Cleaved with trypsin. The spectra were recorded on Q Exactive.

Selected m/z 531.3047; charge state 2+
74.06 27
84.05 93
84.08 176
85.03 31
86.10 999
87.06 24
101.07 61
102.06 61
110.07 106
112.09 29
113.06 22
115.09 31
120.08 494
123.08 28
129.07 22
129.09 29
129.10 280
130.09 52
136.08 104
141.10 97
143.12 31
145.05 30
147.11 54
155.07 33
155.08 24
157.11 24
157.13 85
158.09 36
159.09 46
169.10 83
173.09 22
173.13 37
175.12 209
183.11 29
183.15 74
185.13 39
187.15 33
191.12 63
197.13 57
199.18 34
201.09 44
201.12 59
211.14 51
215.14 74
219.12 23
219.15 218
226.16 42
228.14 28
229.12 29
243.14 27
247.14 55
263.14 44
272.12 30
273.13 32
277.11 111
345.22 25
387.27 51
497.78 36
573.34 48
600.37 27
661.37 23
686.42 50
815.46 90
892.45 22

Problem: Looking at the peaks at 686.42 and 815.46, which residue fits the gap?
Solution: Observed 129.04, residue mass 129.04, matched to glutamate (E).

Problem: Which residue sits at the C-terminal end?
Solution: Arginine, written R.

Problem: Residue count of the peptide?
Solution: It contains 9 residues.

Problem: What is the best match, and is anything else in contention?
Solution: FVEIADVIR (prob. 99%)

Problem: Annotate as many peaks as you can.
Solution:
y1 175.12
y3 387.27
y5 573.34
y6 686.42
y7 815.46
b2 247.14
y1-H2O 157.11
y1-NH3 158.09
y4-NH3 2+ 243.14
a2 219.15
IA-CO internal 157.13
IA internal 185.13
VE-CO internal 201.12
VE internal 229.12
imm E-H2O 84.05
imm L/I 86.10
imm E 102.06
imm R-NH3 112.09
imm F 120.08

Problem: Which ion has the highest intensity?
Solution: mz=86.10; ion=imm L/I; description=the immonium ion of leucine or isoleucine

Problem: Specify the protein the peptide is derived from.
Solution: 1-deoxy-D-xylulose 5-phosphate reductoisomerase (dxr, A0A0K2GA35), residues 341 to 349.